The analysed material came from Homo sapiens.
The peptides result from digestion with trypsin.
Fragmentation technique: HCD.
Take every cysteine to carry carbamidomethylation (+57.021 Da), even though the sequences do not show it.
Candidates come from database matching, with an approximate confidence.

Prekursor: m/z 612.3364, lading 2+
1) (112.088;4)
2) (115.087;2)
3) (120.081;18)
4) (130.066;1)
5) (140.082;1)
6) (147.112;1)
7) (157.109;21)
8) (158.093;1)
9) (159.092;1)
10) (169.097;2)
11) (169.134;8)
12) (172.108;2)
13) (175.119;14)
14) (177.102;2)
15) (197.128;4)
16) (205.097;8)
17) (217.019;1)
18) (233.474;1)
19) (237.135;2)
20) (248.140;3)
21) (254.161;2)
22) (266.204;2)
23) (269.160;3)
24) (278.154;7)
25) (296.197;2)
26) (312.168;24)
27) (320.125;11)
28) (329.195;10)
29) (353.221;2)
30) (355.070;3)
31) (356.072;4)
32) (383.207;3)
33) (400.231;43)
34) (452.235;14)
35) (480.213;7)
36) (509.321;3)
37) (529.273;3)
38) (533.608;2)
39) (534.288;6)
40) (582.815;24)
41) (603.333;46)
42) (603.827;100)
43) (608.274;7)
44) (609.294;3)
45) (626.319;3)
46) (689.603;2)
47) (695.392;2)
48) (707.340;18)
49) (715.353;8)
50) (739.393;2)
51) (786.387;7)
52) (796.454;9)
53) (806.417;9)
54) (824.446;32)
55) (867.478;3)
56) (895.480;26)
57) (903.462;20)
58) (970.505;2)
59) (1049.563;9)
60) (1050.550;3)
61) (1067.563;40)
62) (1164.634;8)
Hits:
1. RPALAWEAPGR - confident, 99%
Chemical formula: C55H86N18O14
Calculated mass: 1222.6571 Da
Share of listed intensity explained: 66%
Cleavages seen: 8 of 10
From protein: Dapper homolog 2 (DACT2, Q5SW24)
Residues the ladder does not order: A3-L4, P9-G10
Annotated peaks: imm. R-NH3 112.088, y1-H2O 157.109, y1-NH3 158.093, imm. W 159.092, internal PA 169.097, y1 175.119, b2-NH3 237.135, b2 254.161, y3-NH3 312.168, y3 329.195, internal PALA 353.221, y4-NH3 383.207, y4 400.231, b5 509.321, y5 529.273, y10^2 534.288, precursor-H2O^2 603.333, precursor-NH3^2 603.827, b6 695.392, y6 715.353, y7 786.387, b7 824.446, b8 895.480, y9 970.505, b10 1049.563, y10-NH3 1050.550, y10 1067.563